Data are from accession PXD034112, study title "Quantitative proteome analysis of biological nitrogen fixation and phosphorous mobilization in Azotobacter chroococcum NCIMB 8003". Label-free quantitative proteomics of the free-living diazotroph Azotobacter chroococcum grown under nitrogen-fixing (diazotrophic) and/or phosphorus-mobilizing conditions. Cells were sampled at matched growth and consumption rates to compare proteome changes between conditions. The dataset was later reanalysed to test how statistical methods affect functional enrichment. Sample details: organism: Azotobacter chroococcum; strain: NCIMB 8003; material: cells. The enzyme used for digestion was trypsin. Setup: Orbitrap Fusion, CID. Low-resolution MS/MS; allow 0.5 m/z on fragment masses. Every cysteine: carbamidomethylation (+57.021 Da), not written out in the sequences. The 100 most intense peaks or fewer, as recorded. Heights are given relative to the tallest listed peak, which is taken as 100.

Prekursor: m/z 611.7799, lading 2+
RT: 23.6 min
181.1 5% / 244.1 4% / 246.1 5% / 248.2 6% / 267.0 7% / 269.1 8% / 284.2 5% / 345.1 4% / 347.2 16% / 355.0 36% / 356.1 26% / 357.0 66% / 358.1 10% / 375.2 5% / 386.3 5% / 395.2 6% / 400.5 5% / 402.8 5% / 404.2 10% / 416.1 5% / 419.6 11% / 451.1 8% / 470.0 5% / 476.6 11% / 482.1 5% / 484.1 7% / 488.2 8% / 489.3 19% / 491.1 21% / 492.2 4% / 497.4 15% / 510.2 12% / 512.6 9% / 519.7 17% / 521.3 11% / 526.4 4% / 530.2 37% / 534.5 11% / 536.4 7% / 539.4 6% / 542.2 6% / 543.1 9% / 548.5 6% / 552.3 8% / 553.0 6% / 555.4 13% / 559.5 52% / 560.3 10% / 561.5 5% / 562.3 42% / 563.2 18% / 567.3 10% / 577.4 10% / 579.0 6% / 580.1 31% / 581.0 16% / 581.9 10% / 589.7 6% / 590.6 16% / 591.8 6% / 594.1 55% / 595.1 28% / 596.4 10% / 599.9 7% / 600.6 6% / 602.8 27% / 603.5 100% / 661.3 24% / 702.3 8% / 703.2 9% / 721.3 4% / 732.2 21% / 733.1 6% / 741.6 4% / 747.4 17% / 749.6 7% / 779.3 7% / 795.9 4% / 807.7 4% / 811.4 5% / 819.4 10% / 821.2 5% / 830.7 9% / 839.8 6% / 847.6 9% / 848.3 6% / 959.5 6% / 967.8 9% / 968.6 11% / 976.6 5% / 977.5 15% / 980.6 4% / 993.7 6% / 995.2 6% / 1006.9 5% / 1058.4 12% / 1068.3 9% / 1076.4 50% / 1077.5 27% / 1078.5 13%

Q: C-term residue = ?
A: Glutamine (Q).

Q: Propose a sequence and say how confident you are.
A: M[Oxidation]QAEGQASGTVQ
Match probability: 99%
Not ruled out: -

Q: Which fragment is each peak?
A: 246.1 y2+ | 404.2 y4+ | 491.1 y5+ | 562.3 y6+ | 747.4 y8+ | 661.3 b6+ | 732.2 b7+ | 819.4 b8+ | 977.5 b10+ | 1076.4 b11+ | 386.3 y4-H2O+ | 1058.4 b11-H2O+ | 248.2 a2+ | 347.2 b3+ or y3+ | 602.8 precursor-H2O++ | 492.2 y5+ isotope | 563.2 y6+ isotope | 733.1 b7+ isotope | 1077.5 b11+ isotope

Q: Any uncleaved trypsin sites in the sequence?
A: None present.

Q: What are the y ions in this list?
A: y2, y4, y5, y6 and y8.

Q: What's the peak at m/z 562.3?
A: That's y6+ at m/z 562.3, in other words the last 6 residues (ASGTVQ), charge 1+.